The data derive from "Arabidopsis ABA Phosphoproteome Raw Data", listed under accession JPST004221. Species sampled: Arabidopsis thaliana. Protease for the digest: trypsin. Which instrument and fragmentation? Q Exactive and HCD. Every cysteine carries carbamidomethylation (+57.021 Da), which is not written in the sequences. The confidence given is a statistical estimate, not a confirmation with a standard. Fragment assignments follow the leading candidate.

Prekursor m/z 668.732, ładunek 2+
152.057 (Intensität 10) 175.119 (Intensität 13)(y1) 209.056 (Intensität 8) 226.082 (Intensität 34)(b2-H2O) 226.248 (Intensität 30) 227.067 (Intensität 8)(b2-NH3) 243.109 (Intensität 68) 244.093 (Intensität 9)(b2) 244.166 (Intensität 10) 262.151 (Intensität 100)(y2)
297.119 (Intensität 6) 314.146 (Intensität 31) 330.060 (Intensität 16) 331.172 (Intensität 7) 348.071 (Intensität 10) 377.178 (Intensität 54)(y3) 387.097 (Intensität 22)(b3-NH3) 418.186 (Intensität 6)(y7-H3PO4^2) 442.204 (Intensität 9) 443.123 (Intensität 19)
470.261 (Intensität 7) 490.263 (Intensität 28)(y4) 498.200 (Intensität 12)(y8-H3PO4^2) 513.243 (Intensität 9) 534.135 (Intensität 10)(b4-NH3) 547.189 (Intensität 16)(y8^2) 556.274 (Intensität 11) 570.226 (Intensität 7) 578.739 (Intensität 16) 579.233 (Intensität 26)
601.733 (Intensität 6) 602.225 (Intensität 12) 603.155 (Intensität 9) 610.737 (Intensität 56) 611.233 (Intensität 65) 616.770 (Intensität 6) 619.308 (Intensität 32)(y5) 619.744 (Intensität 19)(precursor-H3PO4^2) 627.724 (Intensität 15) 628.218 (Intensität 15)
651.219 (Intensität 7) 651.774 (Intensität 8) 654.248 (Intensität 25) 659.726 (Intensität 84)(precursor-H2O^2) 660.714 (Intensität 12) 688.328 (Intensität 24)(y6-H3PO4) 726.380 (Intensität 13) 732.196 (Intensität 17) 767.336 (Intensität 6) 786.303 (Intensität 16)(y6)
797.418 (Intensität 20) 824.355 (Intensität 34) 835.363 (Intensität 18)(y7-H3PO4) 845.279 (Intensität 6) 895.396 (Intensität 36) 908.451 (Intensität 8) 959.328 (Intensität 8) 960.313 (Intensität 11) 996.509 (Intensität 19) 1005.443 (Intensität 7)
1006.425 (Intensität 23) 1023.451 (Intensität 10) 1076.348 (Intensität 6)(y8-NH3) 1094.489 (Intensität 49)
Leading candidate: QDCM(ox)S(ph)EIDSR
P(correct): 0.99
Modifications: oxidation on M4 and phosphorylation on S5
Calculated mass: 1335.4472 Da
Matched intensity: 39%
Cleavages seen: 7 of 9
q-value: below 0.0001
Measured neutral mass: 1335.449 Da
Order taken from the database: Q1-D2, C3-M4